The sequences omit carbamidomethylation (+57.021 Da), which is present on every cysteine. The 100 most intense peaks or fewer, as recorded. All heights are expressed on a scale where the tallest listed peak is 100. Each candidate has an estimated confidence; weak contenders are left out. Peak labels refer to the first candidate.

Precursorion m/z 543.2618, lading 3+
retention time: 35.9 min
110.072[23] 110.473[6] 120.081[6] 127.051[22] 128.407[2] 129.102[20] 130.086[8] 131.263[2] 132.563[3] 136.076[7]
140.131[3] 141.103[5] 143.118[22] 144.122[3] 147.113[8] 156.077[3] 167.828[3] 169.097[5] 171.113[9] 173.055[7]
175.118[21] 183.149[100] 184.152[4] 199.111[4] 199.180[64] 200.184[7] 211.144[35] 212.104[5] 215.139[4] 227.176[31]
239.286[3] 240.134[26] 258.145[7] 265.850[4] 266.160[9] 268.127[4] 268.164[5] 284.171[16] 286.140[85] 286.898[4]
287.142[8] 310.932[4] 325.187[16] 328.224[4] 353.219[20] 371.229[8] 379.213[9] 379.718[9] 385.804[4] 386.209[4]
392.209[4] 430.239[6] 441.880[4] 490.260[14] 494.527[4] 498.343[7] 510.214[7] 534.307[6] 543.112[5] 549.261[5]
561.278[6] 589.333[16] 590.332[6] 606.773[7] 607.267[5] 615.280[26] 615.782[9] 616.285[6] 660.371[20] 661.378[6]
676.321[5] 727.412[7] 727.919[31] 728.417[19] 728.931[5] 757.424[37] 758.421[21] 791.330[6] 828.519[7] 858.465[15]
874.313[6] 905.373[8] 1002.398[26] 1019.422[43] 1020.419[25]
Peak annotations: 147.113 = y1 | 284.171 = y2 | 561.278 = y4 | 791.330 = y6 | 905.373 = y7 | 1019.422 = y8 | 510.214 = y8^2+ | 615.280 = y10^2+ | 173.055 = b2 | 286.140 = b3 | 129.102 = y1-18 | 130.086 = y1-17 | 266.160 = y2-18 | 1002.398 = y8-17 | 606.773 = y10-17^2+ | 268.127 = b3-18 | 258.145 = a3 | 325.187 = int(PIN) | 110.072 = imm H | 136.076 = imm Y | 287.142 = b3 13C | 615.782 = y10^2+ 13C | 616.285 = y10^2+ 13C2 | 1020.419 = y8 13C
Likeliest peptide: GDLLPINNDDNYHK, 99%
Modified residues: none
Molecular formula: C70H106N20O25
Theoretical neutral mass: 1626.7638 Da
Precursor mass error: -0.1 ppm
Explained intensity: 34%
Cleavages seen: 9 of 13
From protein: Partitioning defective 6 homolog beta (PARD6B, Q9BYG5)
Taxon: Homo sapiens
Measured neutral mass: 1626.764 Da

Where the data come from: Material from Homo sapiens was analysed. The fragments were produced by HCD.